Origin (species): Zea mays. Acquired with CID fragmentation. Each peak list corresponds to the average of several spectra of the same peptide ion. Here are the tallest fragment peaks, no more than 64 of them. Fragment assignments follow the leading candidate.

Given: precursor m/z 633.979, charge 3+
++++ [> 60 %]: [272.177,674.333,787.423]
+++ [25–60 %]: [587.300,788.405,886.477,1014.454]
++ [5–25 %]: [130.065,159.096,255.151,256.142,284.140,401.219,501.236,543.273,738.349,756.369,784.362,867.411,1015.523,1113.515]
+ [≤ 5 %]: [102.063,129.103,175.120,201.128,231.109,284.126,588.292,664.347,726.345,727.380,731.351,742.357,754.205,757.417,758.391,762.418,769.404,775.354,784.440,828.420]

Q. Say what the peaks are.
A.
mz,ion
175.120,y1 +R
272.177,y2 +P
401.219,y3 +E
587.300,y4 +W
674.333,y5 +S
787.423,y6 +L
886.477,y7 +V
1015.523,y8 +E
501.236,b5
784.362,b7 +PW
1014.454,b9 +TE
1113.515,b10 +V
255.151,y2-NH3
769.404,y6-H2O
756.369,y12-NH3^2
867.411,b8-H2O
201.128,internal LS
256.142,internal PW-CO
284.126,internal GEP
284.140,internal PW
159.096,Imm-W

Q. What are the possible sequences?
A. GEKGEPWTEVLSWEPR
P(correct): 99%

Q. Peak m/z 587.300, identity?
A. What appears at m/z 587.300 is y4, namely the last 4 residues (WEPR), charge 1+.

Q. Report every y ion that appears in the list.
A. y1, y2, y3, y4, y5, y6, y7 and y8.

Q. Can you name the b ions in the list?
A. b5, b7, b9 and b10.